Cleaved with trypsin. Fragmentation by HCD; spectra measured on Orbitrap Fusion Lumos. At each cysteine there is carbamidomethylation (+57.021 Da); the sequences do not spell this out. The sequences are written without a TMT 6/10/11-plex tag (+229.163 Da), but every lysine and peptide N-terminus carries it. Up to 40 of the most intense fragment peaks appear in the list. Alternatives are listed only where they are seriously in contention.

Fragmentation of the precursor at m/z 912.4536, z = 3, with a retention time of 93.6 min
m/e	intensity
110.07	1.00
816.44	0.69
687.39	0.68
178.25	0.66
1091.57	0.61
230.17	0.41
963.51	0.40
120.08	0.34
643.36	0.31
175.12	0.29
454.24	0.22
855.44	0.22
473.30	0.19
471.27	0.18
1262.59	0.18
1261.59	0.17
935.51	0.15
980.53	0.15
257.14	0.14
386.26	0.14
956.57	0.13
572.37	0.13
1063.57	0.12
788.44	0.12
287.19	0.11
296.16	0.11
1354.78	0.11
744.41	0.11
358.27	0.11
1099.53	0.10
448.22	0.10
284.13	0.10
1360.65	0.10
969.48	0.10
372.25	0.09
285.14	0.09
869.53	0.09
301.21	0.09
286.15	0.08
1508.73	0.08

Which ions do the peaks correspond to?
175.12 = y1 +R; 471.27 = y4 +PAQ; 643.36 = y6 +AT; 855.44 = y8 +PD; 969.48 = y9 +N; 1261.59 = y11 +YE; 1360.65 = y12 +V; 287.19 = b1 +G; 386.26 = b2 +V; 473.30 = b3 +S; 572.37 = b4 +V; 687.39 = b5 +D; 816.44 = b6 +E; 963.51 = b7 +F; 1091.57 = b8 +Q; 286.15 = y2-NH3; 454.24 = y4-NH3; 358.27 = a2; 788.44 = a6; 935.51 = a7; 1063.57 = a8; 257.14 = internal HF-CO; 284.13 = internal PDA; 285.14 = internal HF; 110.07 = imm H; 120.08 = imm F; 230.17 = tag ion; 1262.59 = y11 M+1

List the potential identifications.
{"GVSVDEFQHFVYENPDATPAQR": "confident, 99%"}